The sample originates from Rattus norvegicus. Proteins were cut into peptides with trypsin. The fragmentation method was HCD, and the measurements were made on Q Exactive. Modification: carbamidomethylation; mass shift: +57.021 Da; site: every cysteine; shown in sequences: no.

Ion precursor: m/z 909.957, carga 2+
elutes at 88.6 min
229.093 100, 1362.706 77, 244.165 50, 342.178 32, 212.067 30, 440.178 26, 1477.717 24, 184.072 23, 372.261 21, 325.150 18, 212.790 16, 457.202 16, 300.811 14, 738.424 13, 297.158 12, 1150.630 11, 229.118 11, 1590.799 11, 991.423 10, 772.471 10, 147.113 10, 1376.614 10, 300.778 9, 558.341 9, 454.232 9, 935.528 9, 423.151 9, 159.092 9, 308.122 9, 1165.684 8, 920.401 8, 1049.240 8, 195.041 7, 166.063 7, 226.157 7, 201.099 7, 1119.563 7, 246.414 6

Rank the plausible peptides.
1. NNLDPDSQYTLWKPK - 99%

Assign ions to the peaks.
147.113 y1; 244.165 y2; 372.261 y3; 558.341 y4; 772.471 y6; 935.528 y7; 1150.630 y9; 1362.706 y11; 1477.717 y12; 1590.799 y13; 229.093 b2; 342.178 b3; 457.202 b4; 226.157 y2-H2O; 212.067 b2-NH3; 325.150 b3-NH3; 440.178 b4-NH3; 201.099 a2; 229.118 LD internal; 159.092 imm(W)